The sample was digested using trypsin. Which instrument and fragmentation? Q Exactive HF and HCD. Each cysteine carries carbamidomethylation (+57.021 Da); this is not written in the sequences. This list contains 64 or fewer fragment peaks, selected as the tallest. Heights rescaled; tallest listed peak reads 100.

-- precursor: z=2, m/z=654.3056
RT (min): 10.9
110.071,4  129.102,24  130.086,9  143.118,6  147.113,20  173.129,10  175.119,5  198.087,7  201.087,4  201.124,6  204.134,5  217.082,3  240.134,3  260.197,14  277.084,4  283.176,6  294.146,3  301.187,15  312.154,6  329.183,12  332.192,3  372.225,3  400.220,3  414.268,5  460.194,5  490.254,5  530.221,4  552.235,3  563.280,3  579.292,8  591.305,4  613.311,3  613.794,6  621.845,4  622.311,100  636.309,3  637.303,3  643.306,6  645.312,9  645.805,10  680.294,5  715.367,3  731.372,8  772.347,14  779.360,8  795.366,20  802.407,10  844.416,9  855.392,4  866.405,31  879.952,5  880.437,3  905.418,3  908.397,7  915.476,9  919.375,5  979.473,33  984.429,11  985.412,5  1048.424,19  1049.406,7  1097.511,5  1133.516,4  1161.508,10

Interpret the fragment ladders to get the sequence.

Since the precursor at m/z 654.3056 has charge 2+, its neutral mass is 1306.597 Da.

The b series is read from the N-terminus and starts from a proton (1.007):
b(n) 530.221: +529.214 = a stretch that the mass alone does not identify
b(n) 643.306: +113.085 = L/I
b(n) 772.347: +129.041 = E
b(n) 919.375: +147.028 = M(+15.99)
b(n) 1048.424: +129.049 = E
b(n) 1161.508: +113.084 = L/I
Final b -> MH+ less water: 128.09 = K

Putting the steps together: (529.214 Da)LEM[Oxidation]ELK. This is not a full sequence. Leu and Ile weigh the same, so both are written L.

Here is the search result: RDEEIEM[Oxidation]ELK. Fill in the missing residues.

RDEE accounts for the 529.214 gap (calc. 529.213).
The peptide's calculated mass is 1306.607 Da.

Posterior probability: 90%
Fragment ions: y1-H2O+ 129.102; y1-NH3+ 130.086; y1+ 147.113; y2+ 260.197; b7++ 460.194; b4+ 530.221; p-CH4SO++ 622.311; b5+ 643.306; p-H2O++ 645.312; b6+ 772.347; b7+ 919.375; b8-CH4SO+ 984.429; b8+ 1048.424; b9-CH4SO+ 1097.511; a9+ 1133.516; b9+ 1161.508
Another precursor seems to contribute: GTGIIAGM[Oxidation]TSAQGK (2+, m/z 654.34): y2+ 204.134; b4+ 329.183; y3+ 332.192; y8+ 795.366; y9+ 866.405